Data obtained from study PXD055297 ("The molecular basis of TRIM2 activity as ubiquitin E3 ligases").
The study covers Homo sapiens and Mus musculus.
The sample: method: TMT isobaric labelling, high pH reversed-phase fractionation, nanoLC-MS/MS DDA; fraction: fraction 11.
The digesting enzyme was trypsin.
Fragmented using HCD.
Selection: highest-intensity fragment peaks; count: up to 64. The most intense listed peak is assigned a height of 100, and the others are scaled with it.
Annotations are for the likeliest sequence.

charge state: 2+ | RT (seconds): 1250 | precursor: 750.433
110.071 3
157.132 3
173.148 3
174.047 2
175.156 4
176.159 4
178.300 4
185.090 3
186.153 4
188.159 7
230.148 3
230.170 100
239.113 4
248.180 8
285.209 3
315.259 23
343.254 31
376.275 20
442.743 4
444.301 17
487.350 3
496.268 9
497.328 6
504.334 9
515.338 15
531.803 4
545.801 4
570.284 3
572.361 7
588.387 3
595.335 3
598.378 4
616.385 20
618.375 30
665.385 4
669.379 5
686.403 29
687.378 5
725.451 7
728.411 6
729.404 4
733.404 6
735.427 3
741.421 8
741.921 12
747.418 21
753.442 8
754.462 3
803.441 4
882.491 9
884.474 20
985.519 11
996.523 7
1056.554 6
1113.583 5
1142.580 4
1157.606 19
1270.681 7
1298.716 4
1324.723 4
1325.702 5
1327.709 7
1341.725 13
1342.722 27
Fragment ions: 230.17 cleaved tag; 343.25 b1; 618.38 y3; 315.26 a1; 747.42 y4; 616.39 b4; 376.28 y1; 884.47 y5; 1157.61 y8; 444.30 b2; 515.34 b3; 741.92 precursor-NH3(2+); 985.52 y6; 882.49 b6; 504.33 y2; 753.44 b5; 741.42 precursor-H2O(2+); 996.52 b7; 725.45 a5; 497.33 b3-H2O; 1056.55 y7; 442.74 y5(2+); 598.38 b4-H2O; 239.11 internal-TH; 729.40 y4-H2O; 588.39 a4; 110.07 imm H; 735.43 b5-H2O
Match: [TMT6plex]-ITATHENQK[TMT6plex]
Estimated probability: 99%
Competing matches: none found
Monoisotopic mass: 1498.8509 Da; Intensity explained: 66%; Backbone bonds with an ion: 8 of 8; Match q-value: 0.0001; From protein: Zinc finger protein 292 (Zfp292, Q9Z2U2); Species: Mus musculus; Order not fixed by the main ion series: none